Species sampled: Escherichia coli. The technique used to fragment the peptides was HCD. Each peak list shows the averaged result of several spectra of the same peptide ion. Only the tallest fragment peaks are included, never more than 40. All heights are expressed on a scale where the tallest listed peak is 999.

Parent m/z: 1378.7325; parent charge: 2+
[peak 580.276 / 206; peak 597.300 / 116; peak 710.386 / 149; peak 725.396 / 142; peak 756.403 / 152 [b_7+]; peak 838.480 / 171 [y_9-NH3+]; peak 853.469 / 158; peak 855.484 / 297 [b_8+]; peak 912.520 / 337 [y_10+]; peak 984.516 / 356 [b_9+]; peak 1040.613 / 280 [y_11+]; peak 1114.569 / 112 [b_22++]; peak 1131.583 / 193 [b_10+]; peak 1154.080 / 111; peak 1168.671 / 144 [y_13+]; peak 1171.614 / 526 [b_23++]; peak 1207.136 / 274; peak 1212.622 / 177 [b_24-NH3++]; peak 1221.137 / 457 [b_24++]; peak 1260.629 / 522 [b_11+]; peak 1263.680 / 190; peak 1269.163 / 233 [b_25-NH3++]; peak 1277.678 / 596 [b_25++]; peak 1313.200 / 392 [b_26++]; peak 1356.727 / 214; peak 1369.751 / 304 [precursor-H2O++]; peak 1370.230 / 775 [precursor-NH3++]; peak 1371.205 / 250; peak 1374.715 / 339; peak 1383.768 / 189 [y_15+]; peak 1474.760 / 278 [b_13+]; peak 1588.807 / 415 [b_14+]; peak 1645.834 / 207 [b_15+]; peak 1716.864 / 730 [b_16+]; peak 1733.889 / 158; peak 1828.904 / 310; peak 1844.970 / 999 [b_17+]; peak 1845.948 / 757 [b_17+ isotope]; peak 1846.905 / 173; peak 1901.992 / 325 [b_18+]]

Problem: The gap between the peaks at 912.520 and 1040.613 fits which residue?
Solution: The gap comes to 128.093. The residue that fits is lysine (K), residue mass 128.095.

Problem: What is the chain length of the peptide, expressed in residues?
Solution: The peptide is 27 residues long.

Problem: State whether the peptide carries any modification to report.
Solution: No, none to report.

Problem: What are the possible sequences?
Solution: TLAEGQRVEFEITNGAKGPSAANVIAL
Certainty: 0.99

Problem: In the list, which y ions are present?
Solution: y10, y11, y13 and y15.

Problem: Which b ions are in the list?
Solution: b7, b8, b9, b10, b11, b13, b14, b15, b16, b17, b18, b22, b23, b24, b25 and b26.

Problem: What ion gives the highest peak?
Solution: The signal at m/z 1844.970 is annotated b_17+: the first 17 residues (TLAEGQRVEFEITNGAK), charge 1+.